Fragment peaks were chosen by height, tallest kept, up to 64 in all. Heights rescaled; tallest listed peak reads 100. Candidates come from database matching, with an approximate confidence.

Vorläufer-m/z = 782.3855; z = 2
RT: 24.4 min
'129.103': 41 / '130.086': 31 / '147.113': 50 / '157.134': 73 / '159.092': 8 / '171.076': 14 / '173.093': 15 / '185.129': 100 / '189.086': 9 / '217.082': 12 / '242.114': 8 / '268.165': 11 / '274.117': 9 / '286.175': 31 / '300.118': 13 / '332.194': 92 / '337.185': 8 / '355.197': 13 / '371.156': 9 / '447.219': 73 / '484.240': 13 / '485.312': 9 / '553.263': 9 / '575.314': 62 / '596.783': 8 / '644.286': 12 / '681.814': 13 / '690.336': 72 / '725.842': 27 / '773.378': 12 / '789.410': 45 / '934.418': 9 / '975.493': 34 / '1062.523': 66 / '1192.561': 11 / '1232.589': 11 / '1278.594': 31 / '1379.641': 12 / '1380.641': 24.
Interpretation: IATSESWVDKN(+0.98)GQK (prob. 99%)
Chemical formula: C67H106N18O25
Calculated monoisotopic mass: 1562.7577 Da
Cleavages seen: 11 of 13
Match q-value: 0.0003
Protein's organism: Myxococcus xanthus
Measured neutral mass: 1562.756 Da
Residues whose order the peaks leave open: S4-E5, G12-Q13
Peak annotations: b2 185.13 | y3 332.19 | a2 157.13 | y4 447.22 | y6 690.34 | y9 1062.52 | y5 575.31 | y1 147.11 | y7 789.41 | y1-H2O 129.10 | y8 975.49 | y1-NH3 130.09 | b3 286.18 | y11 1278.59 | y13^2 725.84 | int. AT 173.09 | int. TS-H2O 171.08 | y12-NH3^2 681.81 | b5-H2O 484.24 | b4-H2O 355.20 | y12 1379.64 | int. SE 217.08 | p-H2O^2 773.38 | b11 1232.59 | b3-H2O 268.17 | int. SW 274.12 | int. TS 189.09 | imm(W) 159.09

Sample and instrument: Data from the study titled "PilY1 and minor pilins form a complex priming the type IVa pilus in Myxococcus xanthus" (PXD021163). The specimen is from Myxococcus xanthus DK 1622. Experimental condition: strain: DK1622 derivative. Protein cleavage by trypsin. Mass spectrometer used: Q Exactive.